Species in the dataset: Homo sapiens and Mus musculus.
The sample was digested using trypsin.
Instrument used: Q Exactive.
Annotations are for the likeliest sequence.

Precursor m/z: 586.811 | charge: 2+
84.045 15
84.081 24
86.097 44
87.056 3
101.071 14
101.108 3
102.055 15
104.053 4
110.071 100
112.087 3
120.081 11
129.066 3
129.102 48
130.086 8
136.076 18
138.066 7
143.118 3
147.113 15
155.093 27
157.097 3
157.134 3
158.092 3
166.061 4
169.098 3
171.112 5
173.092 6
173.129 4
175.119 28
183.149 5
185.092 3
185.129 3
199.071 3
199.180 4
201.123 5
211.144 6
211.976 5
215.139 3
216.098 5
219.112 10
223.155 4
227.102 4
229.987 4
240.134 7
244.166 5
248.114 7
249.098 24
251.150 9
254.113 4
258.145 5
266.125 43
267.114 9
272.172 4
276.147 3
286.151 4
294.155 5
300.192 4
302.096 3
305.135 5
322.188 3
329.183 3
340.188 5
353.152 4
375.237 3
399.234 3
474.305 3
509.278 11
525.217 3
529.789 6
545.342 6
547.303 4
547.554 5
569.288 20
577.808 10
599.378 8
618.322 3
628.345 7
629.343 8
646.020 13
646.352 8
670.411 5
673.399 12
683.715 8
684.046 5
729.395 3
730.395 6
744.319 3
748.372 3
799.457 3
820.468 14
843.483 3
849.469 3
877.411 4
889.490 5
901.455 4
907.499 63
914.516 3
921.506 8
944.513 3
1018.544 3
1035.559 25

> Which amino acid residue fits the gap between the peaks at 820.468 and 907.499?
The distance between the peaks is 87.031, which fits the residue mass of serine (S), 87.032.

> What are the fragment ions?
y1: 175.12
y3: 375.24
y4: 474.31
y5: 545.34
y7: 673.40
y8: 820.47
y9: 907.50
y10: 1035.56
b2: 266.13
y1-NH3: 158.09
y9-H2O: 889.49
y10-H2O^2+: 509.28
b2-H2O: 248.11
b2-NH3: 249.10
precursor-H2O^2+: 577.81
internal-GA: 129.07
internal-AV-CO: 143.12
internal-AV: 171.11
internal-LS-CO: 173.13
internal-LS: 201.12
internal-QS: 216.10
internal-VLS: 300.19
imm(Q-NH3): 84.05
imm(L/I): 86.10
imm(Q): 101.07
imm(H): 110.07
imm(R-NH3): 112.09
imm(F): 120.08

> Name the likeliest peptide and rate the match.
* HQSFGAAVLSR - 0.99

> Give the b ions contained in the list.
b2.

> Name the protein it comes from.
Rho guanine nucleotide exchange factor 16 (ARHGEF16, Q5VV41, Homo sapiens), residues 105 to 115.